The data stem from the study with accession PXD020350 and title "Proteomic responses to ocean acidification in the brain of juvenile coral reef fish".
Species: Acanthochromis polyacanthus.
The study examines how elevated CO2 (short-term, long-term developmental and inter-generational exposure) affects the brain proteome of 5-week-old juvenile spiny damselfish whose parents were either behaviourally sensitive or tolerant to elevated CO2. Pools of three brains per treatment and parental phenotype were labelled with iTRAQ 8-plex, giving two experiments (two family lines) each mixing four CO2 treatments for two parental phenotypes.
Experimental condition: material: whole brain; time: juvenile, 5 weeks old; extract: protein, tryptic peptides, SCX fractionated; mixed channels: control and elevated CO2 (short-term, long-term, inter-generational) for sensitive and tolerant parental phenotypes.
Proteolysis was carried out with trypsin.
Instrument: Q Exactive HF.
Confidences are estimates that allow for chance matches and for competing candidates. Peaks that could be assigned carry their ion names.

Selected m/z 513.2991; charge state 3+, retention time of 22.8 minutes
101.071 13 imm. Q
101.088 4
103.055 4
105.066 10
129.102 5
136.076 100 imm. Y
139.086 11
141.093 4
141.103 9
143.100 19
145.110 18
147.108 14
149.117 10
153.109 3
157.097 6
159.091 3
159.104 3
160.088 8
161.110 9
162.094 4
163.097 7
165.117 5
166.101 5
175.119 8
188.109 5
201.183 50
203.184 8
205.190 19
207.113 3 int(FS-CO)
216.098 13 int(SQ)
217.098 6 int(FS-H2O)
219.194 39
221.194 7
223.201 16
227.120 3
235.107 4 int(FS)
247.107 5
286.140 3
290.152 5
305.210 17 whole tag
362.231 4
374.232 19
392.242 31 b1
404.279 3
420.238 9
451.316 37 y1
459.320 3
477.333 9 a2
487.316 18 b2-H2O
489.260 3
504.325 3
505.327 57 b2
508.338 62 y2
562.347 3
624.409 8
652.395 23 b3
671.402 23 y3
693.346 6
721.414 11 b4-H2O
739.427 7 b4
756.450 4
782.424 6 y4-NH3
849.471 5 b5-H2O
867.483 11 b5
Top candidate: [+304.2054]-SLFSQYGK[+304.2054] [99%]
Molecular formula: C57[13C]14H112N16[15N]2O19
Intensity explained: 54%
Cleavages seen: 7 of 7
Order not shown by the fragments: none